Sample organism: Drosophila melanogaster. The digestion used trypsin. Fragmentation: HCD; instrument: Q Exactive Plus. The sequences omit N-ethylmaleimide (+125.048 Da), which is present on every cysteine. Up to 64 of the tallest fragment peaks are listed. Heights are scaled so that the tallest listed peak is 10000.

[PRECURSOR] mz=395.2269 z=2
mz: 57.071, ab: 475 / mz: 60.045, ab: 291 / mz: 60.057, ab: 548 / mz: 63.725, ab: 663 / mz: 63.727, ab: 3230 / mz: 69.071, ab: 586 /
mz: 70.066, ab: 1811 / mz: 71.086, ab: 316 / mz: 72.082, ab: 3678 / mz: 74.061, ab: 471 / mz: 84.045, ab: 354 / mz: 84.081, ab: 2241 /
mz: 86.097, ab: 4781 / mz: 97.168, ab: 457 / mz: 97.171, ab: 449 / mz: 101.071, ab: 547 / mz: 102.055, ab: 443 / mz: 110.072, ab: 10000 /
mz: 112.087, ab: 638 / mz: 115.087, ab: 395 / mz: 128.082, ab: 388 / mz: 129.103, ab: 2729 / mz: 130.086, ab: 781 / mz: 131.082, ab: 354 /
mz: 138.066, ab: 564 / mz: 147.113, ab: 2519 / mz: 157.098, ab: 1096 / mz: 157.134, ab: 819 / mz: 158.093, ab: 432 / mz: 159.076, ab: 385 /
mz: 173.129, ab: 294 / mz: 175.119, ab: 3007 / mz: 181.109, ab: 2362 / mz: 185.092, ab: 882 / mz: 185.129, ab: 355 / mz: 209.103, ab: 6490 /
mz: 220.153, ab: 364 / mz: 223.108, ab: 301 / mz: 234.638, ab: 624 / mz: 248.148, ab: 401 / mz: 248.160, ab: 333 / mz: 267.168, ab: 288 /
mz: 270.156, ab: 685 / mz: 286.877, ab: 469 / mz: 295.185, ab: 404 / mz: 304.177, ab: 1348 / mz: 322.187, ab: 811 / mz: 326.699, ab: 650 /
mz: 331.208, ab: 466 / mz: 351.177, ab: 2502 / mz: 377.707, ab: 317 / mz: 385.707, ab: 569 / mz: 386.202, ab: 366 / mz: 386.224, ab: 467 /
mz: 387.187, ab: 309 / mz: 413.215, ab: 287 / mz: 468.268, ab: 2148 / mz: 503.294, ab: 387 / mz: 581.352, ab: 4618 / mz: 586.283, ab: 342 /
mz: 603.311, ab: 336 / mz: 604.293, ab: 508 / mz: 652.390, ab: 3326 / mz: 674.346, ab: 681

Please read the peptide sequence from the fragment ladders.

With a charge of 2+, the precursor at m/z 395.2269 amounts to 788.439 Da as a neutral molecule.

Series: y; read from: C-terminus; start: water plus a proton (19.018):
y1 175.119: +156.101 = R
y 331.208: +156.089 = possibly R, or G + V (order not shown)
y 468.268: +137.060 = H
y 581.352: +113.084 = L/I
y 652.390: +71.038 = A
The last y ion falls 137.06 short of MH+, which corresponds to H

The b ions, taken from the N-terminus, build up from a proton (1.007):
b2 209.103: +208.096 = possibly A + H (order not shown)
b3 322.187: +113.084 = L/I

Reading, N- to C-terminus: HALH<gap 156.089>R (unresolved stretches are given as masses). I and L are not distinguished.

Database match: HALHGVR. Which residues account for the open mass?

156.089: GV, 156.090 by calculation
The peptide's calculated mass is 788.441 Da.

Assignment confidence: 0.99
Labelled peaks: immonium H 110.072, b2 209.103, immonium L/I 86.097, y5 581.352, immonium V 72.082, y6 652.390, y1 175.119, int GV-CO 129.103, a2 181.109, y4 468.268, b3-H2O 304.177, int GV 157.098, int AL-CO 157.134, b3 322.187, y6^2+ 326.699, immonium R-NH3 112.087, y4^2+ 234.638, parent-H2O^2+ 386.224, y3 331.208, y1-NH3 158.093, int AL 185.129